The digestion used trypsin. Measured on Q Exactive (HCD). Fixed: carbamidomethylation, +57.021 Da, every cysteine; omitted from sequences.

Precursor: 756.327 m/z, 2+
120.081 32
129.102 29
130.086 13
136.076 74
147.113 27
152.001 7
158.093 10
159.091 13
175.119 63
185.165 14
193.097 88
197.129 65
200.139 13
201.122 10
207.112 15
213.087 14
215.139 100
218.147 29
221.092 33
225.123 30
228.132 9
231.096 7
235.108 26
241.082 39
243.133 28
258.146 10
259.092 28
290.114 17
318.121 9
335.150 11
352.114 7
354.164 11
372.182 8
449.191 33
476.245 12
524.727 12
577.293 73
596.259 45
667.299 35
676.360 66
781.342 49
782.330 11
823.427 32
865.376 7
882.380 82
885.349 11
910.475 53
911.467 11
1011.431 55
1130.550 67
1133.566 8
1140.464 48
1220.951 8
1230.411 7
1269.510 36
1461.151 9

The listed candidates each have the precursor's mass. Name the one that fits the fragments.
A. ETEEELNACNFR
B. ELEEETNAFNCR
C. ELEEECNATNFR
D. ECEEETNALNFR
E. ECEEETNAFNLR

Result: B, ELEEETNAFNCR. Match counts for b and y ions: 5 for A, 12 for B, 7 for C, 1 for D and 1 for E.

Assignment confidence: near certain, 99%
Assigned peaks:
- 120.081: F immonium
- 158.093: y1-NH3
- 175.119: y1
- 213.087: internal ET-H2O
- 215.139: a2
- 225.123: b2-H2O
- 231.096: internal ET
- 241.082: internal EE-H2O
- 243.133: b2
- 259.092: internal EE
- 318.121: y2-NH3
- 335.150: y2
- 354.164: b3-H2O
- 372.182: b3
- 449.191: y3
- 596.259: y4
- 667.299: y5
- 781.342: y6
- 882.380: y7
- 1011.431: y8
- 1140.464: y9
- 1269.510: y10